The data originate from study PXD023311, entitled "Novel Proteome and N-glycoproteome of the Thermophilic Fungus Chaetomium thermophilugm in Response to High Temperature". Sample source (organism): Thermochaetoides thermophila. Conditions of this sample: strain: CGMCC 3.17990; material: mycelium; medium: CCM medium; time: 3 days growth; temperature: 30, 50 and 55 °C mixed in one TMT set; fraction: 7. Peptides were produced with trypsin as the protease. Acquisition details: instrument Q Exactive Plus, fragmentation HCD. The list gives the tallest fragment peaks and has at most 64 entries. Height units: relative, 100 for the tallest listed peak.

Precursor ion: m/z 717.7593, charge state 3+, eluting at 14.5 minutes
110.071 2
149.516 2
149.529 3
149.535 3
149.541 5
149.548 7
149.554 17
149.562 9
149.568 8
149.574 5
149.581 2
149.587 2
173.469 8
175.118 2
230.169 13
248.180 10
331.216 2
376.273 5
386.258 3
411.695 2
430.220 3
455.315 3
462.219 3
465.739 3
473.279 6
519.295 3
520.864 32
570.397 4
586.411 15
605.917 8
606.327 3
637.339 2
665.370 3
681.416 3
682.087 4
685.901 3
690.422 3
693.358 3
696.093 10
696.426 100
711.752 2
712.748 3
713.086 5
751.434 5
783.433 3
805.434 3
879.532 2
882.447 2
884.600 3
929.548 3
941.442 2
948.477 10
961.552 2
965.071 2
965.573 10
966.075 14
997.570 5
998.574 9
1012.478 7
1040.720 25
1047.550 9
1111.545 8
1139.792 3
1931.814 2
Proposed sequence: (+229.16)-TSTSSM(+15.99)TAVPK(+229.16)PLK(+229.16), probability 99%
Modifications: a TMT 6/10/11-plex tag on the N-terminus, oxidation on M6, a TMT 6/10/11-plex tag on K11 and a TMT 6/10/11-plex tag on K14
Elemental formula: C86[13C]12H170N19[15N]3O28S
Theoretical neutral mass: 2150.2589 Da
Error: -1.3 ppm
Share of listed intensity explained: 56%
Bonds covered: 9 of 13
Annotated peaks:
110.071 2 ?
149.516 2 ?
149.529 3 ?
149.535 3 ?
149.541 5 ?
149.548 7 ?
149.554 17 ?
149.562 9 ?
149.568 8 ?
149.574 5 ?
149.581 2 ?
149.587 2 ?
173.469 8 ?
175.118 2 ?
230.169 13 cleaved tag
248.180 10 ?
331.216 2 b1+
376.273 5 y1+
386.258 3 ?
411.695 2 ?
430.220 3 ?
455.315 3 ?
462.219 3 ?
465.739 3 ?
473.279 6 ?
519.295 3 b3+
520.864 32 y5++
570.397 4 y6++
586.411 15 y3+
605.917 8 y7++
606.327 3 b4+
637.339 2 ?
665.370 3 ?
681.416 3 ?
682.087 4 ?
685.901 3 ?
690.422 3 ?
693.358 3 b5+
696.093 10 ?
696.426 100 p-CH4SO+++
711.752 2 p-H2O+++
712.748 3 ?
713.086 5 ?
751.434 5 ?
783.433 3 b11++
805.434 3 ?
879.532 2 ?
882.447 2 ?
884.600 3 ?
929.548 3 ?
941.442 2 b7+
948.477 10 b8-CH4SO+
961.552 2 ?
965.071 2 ?
965.573 10 ?
966.075 14 ?
997.570 5 ?
998.574 9 ?
1012.478 7 b8+
1040.720 25 y5+
1047.550 9 b9-CH4SO+
1111.545 8 b9+
1139.792 3 y6+
1931.814 2 ?